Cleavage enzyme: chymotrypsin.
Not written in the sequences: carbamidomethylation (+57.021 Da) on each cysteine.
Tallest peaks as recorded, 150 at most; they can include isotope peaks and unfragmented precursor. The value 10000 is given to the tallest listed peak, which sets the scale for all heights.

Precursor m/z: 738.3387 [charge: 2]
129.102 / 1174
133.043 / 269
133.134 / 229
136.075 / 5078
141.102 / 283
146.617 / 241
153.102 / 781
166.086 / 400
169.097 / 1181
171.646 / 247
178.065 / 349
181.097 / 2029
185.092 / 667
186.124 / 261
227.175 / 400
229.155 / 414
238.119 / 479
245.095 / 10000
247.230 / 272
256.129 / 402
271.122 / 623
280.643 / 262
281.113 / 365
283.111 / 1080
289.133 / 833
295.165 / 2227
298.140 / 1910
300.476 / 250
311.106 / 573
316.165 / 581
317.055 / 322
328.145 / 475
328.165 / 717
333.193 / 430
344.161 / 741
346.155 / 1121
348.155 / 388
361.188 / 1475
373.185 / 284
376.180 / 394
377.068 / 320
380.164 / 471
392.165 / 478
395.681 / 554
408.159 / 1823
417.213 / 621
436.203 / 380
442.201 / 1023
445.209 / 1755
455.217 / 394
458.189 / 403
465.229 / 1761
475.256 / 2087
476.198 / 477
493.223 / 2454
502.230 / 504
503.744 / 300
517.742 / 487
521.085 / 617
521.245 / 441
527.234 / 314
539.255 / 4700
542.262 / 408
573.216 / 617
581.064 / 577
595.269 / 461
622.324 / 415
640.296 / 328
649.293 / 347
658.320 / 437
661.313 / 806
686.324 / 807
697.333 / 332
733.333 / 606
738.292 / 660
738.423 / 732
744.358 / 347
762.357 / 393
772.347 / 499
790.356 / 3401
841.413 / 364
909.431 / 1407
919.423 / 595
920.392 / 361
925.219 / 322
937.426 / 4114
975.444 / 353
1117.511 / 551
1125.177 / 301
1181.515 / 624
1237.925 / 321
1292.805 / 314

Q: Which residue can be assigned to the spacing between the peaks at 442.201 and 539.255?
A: With a residue mass of 97.053, proline (P) matches the gap of 97.054.

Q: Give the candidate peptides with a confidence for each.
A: CKGFPAEFPM[+15.9949]YL
Chance of being right: 0.99
Alternatives: nothing close

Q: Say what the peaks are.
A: 295.165 y2; 442.201 y3; 539.255 y4; 686.324 y5; 658.320 y11++; 289.133 b2; 346.155 b3; 493.223 b4; 661.313 b6; 790.356 b7; 395.681 b7++; 937.426 b8; 517.742 b9++; 1181.515 b10; 475.256 y4-CH4SO; 521.245 y4-H2O; 622.324 y5-CH4SO; 271.122 b2-H2O; 328.145 b3-H2O; 476.198 b4-NH3; 772.347 b7-H2O; 920.392 b8-NH3; 1117.511 b10-CH4SO; 133.043 a1; 465.229 a4; 762.357 a7; 909.431 a8; 298.140 PAE internal; 316.165 FPA internal; 333.193 KGF internal; 348.155 AEF internal; 373.185 GFPA internal; 392.165 FPM[+15.9949] internal; 408.159 PM[+15.9949]Y internal; 445.209 FPAE internal; 542.262 PAEFP internal; 136.075 immonium Y

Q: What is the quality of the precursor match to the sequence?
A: The mass error is +0.2 ppm, as the calculated m/z is 738.3385.

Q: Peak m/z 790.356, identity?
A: m/z 790.356 represents b7, namely the first 7 residues (CKGFPAE), charge 1+.

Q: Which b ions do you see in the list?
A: b2, b3, b4, b6, b7, b8, b9 and b10.